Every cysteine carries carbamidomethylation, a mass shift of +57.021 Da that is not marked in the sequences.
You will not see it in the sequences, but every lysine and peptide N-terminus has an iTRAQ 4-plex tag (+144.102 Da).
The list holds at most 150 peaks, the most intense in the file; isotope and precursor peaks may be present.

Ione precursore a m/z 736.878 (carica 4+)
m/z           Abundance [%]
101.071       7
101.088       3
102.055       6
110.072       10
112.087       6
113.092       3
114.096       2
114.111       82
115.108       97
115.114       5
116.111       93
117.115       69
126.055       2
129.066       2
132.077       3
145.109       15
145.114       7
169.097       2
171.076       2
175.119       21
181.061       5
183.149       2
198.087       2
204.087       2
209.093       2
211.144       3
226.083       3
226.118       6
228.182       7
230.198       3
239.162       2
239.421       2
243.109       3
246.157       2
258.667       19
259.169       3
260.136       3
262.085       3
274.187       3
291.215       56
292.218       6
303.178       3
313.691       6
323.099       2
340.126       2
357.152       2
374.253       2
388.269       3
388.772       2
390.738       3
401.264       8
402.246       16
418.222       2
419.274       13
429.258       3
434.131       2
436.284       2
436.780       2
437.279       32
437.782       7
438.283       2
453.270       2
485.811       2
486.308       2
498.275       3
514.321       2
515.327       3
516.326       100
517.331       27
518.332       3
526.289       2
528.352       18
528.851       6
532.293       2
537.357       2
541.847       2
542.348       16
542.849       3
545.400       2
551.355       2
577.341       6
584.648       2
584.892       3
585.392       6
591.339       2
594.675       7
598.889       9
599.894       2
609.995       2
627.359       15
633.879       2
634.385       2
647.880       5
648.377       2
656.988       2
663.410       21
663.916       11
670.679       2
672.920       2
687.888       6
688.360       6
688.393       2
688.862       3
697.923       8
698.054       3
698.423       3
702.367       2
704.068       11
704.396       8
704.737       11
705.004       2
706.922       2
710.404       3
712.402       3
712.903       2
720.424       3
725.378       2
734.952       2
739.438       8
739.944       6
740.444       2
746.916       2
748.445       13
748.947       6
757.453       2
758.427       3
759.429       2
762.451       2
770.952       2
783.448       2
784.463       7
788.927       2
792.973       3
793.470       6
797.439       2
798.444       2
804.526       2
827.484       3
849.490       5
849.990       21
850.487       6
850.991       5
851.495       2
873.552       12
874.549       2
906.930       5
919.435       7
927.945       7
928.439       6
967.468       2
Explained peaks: 291.215 -> y1 +K, 419.274 -> y2 +Q, 516.326 -> y3 +P, 258.667 -> y3++, 758.427 -> y5 +NQ, 260.136 -> b1 +D, 804.526 -> b3 +KK, 591.339 -> b6++ +S[+79.9663]PL, 647.880 -> b7++ +I, 712.402 -> b8++ +E, 274.187 -> y1-NH3, 401.264 -> y2-H2O, 402.246 -> y2-NH3, 627.359 -> y4-NH3, 514.321 -> b2-H2O, 873.552 -> b4-H3PO4, 437.279 -> b4-H3PO4++, 485.811 -> b5-H3PO4++, 542.348 -> b6-H3PO4++, 598.889 -> b7-H3PO4++, 663.410 -> b8-H3PO4++, 706.922 -> b9-H3PO4++, 746.916 -> b9-H2O++, 757.453 -> b10-H3PO4++, 797.439 -> b10-H2O++, 792.973 -> b11-H3PO4++, 849.990 -> b12-H3PO4++, 183.149 -> internal PL-CO, 211.144 -> internal PL, 226.118 -> internal QP, 243.109 -> internal NQ, 262.085 -> internal NM[+15.9949], 357.152 -> internal NNQ, 453.270 -> internal PLIE, 545.400 -> internal KK, 101.071 -> immonium Q, 102.055 -> immonium E, 145.109 -> cleaved tag, 114.111 -> reporter, 115.108 -> reporter, 115.114 -> reporter, 116.111 -> reporter, 117.115 -> reporter, 259.169 -> y3++ M+1, 292.218 -> y1 M+1, 437.782 -> b4-H3PO4++ M+1, 438.283 -> b4-H3PO4++ M+2, 517.331 -> y3 M+1, 518.332 -> y3 M+2, 542.849 -> b6-H3PO4++ M+1, 648.377 -> b7++ M+1, 663.916 -> b8-H3PO4++ M+1, 712.903 -> b8++ M+1, 759.429 -> y5 M+1, 850.487 -> b12-H3PO4++ M+1, 850.991 -> b12-H3PO4++ M+2, 851.495 -> b12-H3PO4++ M+3, 874.549 -> b4-H3PO4 M+1
Putative peptide: DKKS[+79.9663]PLIESTANM[+15.9949]ENNQPQK, 99%
Mods: phosphorylation on S4 and oxidation on M13 | Molecular formula: C110[13C]12H207N32[15N]4O43PS | Theoretical neutral mass: 2943.4860 Da | Backbone bonds with an ion: 9 of 19 | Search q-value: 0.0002 | Residues the ladder does not order: S4-L6, S9-N15, N16-Q17

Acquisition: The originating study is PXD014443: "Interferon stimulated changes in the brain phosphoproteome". Sample origin: Mus musculus. Experimental condition: material: primary astrocytes; extract: singly phosphorylated peptides; fraction: 2. Proteins were cut into peptides with trypsin. Which instrument? Q Exactive.